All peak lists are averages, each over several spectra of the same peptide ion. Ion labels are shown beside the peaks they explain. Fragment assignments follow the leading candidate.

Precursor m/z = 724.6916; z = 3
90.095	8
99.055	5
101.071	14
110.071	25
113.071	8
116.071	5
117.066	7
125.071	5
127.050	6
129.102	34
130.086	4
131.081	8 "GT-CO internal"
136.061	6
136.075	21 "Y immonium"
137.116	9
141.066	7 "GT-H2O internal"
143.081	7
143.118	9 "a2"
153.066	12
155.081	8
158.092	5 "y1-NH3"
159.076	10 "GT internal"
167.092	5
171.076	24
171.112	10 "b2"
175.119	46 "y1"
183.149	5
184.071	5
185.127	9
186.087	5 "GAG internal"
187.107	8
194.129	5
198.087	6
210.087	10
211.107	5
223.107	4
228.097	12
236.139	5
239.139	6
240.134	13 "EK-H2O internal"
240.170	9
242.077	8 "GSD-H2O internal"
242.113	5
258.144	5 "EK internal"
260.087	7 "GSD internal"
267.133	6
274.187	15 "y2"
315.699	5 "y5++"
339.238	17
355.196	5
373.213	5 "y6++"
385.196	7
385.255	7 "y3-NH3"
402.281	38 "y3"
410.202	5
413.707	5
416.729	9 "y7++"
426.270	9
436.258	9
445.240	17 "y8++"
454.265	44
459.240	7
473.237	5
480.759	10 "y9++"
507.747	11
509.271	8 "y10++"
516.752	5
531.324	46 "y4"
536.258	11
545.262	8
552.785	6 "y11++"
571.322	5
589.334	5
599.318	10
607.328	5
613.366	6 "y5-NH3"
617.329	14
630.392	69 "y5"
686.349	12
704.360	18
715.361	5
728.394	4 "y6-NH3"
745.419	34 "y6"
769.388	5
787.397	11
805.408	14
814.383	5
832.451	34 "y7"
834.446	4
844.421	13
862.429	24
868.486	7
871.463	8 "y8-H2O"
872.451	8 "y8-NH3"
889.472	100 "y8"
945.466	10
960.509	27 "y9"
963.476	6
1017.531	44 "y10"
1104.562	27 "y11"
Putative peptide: VAMLSYST[Carbamidomethyl]GTSGAGSDVEKVR
P(correct): 99%
Mods: carbamidomethylation on T8 | Bond coverage: 12 of 20 | Protein: Phosphate acetyltransferase (pta, P0A9M8) | Location: 586-606 | Order not fixed by the main ion series: V1-A2, M3-T10

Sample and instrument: The sample material stems from Escherichia coli. The spectra were recorded with HCD fragmentation.